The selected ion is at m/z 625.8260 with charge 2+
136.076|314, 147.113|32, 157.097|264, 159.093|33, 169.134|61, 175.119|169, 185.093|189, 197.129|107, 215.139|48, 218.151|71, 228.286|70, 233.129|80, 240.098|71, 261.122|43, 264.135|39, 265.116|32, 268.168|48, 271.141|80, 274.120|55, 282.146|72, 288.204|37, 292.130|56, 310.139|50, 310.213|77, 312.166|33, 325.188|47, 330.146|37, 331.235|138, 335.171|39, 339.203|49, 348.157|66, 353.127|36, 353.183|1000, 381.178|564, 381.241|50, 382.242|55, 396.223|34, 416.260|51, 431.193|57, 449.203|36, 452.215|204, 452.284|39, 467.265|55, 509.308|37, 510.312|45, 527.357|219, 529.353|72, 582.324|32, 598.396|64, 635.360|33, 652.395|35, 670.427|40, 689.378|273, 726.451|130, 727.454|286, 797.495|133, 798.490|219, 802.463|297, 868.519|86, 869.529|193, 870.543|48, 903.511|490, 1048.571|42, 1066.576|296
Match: SPYTLC(cam)LQIR [90%]
Modifications: carbamidomethylation on C6
Elemental formula: C55H91N15O16S
Calculated monoisotopic mass: 1249.6489 Da
Intensity explained: 35%
Backbone bonds with an ion: 8 of 9
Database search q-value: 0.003
From protein: Coatomer subunit gamma (copg1, Q9NKX3)
Residues the ladder does not order: S1-P2
Fragment annotation:
175.119,y1+
288.204,y2+
416.260,y3+
529.353,y4+
689.378,y5+
802.463,y6+
903.511,y7+
1066.576,y8+
185.093,b2+
348.157,b3+
449.203,b4+
1048.571,y8-H2O+
330.146,b3-H2O+
431.193,b4-H2O+
157.097,a2+
136.076,imm. Y

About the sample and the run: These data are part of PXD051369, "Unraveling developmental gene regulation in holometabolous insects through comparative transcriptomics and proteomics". The sample under study is from Bombyx mori. Sample conditions: material: whole animal; time: pupa, day 3 post-pupation; stage: pupa. The peptides come from proteins digested with trypsin. Setup: Orbitrap Exploris 480, HCD.